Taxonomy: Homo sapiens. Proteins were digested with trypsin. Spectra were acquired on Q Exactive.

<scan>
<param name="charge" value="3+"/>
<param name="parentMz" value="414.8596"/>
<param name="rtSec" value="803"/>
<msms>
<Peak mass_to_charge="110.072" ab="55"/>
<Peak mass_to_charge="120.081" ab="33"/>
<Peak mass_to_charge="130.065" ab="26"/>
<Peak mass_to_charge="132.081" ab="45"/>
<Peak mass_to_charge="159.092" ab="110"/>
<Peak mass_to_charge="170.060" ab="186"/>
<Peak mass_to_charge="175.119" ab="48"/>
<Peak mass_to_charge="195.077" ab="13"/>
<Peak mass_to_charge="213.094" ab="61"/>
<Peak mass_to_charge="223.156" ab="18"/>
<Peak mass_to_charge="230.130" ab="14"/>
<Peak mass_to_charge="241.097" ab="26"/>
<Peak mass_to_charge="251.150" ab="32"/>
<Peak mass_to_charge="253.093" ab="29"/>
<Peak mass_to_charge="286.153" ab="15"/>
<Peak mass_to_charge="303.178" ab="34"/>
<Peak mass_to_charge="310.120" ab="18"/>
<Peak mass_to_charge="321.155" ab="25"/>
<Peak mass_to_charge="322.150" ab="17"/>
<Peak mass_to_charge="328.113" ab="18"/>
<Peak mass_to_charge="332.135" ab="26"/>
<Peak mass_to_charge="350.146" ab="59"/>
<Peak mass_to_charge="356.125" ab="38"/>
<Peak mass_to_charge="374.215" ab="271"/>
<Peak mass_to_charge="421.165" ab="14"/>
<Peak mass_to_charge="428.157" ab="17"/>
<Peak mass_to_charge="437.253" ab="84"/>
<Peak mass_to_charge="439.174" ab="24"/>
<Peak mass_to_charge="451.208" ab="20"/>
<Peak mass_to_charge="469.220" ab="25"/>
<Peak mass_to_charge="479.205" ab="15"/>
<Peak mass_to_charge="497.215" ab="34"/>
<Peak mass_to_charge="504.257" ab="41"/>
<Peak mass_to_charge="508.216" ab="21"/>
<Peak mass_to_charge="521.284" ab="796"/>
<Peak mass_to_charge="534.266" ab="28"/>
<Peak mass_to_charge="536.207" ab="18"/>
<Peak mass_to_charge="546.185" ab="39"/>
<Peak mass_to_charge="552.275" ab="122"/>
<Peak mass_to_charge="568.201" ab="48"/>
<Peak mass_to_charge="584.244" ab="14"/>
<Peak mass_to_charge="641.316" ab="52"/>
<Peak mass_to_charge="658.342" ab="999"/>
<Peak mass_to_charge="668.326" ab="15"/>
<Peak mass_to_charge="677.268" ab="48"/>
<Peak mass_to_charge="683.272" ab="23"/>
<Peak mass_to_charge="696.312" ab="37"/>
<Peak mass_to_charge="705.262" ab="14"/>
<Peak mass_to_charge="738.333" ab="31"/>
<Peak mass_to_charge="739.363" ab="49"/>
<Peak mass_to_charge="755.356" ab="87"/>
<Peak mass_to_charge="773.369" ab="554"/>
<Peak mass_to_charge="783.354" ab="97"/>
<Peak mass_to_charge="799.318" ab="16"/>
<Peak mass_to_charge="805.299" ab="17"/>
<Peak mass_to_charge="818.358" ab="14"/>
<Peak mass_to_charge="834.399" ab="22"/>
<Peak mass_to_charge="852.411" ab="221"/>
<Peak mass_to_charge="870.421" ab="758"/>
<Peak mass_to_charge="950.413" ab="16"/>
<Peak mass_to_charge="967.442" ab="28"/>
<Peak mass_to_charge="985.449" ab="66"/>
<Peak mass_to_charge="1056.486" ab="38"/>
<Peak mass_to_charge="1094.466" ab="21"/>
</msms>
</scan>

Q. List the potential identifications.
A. WADPDHFAQR
Estimated confidence: 99%

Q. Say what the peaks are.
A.
* 110.072 = imm H
* 120.081 = imm F
* 159.092 = imm W
* 175.119 = y1
* 230.130 = a2
* 253.093 = DH internal
* 286.153 = y2-17
* 303.178 = y2
* 328.113 = DPD internal
* 350.146 = PDH internal
* 374.215 = y3
* 497.215 = PDHF internal
* 504.257 = y4-17
* 521.284 = y4
* 641.316 = y5-17
* 658.342 = y5
* 696.312 = PDHFAQ internal
* 755.356 = y6-18
* 773.369 = y6
* 852.411 = y7-18
* 870.421 = y7
* 967.442 = y8-18
* 985.449 = y8
* 1056.486 = y9

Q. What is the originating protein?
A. Exostosin-1 (EXT1, Q16394), residues 692 to 701.

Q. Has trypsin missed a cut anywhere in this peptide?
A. No missed cleavages.

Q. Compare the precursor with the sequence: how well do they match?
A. Expected m/z 414.8599; deviation -0.6 ppm.

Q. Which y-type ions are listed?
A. y1, y2, y3, y4, y5, y6, y7, y8 and y9.